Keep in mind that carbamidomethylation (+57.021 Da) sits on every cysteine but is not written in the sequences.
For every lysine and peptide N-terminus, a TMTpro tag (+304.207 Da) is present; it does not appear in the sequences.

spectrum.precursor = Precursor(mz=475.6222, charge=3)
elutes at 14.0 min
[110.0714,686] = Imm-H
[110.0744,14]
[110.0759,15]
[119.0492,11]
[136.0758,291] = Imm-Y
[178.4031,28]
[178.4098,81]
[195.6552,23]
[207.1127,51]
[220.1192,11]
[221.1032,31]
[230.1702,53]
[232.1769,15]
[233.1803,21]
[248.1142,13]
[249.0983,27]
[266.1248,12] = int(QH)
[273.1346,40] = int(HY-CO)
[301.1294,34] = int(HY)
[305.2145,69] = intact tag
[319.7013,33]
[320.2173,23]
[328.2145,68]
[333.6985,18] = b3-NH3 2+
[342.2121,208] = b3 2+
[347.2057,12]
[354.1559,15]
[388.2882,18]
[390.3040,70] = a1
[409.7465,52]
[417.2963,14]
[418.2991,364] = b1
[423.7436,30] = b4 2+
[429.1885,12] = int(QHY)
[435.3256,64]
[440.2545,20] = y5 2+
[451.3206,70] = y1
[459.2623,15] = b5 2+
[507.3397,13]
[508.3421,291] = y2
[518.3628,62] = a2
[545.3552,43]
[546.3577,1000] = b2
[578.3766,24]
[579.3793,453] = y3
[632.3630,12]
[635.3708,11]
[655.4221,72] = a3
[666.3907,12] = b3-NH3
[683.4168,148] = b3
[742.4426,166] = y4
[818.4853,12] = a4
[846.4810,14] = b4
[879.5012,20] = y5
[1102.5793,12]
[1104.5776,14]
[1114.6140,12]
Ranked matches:
1. IQHYAGK: 99%
Calculated mass: 1423.8433 Da | Precursor error: +1.0 ppm | Share of listed intensity explained: 83% | Bonds covered: 6 of 6 | Order taken from the database: none

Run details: Taxon: Homo sapiens. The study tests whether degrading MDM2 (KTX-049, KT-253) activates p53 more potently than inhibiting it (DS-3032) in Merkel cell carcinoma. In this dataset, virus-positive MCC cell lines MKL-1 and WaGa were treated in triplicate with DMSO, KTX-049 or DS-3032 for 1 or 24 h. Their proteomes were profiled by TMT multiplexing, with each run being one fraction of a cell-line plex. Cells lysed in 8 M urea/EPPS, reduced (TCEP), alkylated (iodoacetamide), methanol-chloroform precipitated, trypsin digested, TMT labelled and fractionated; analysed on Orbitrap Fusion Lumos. The peptides come from proteins digested with trypsin. The mass spectrometer used was Orbitrap Fusion Lumos, with HCD as the fragmentation method.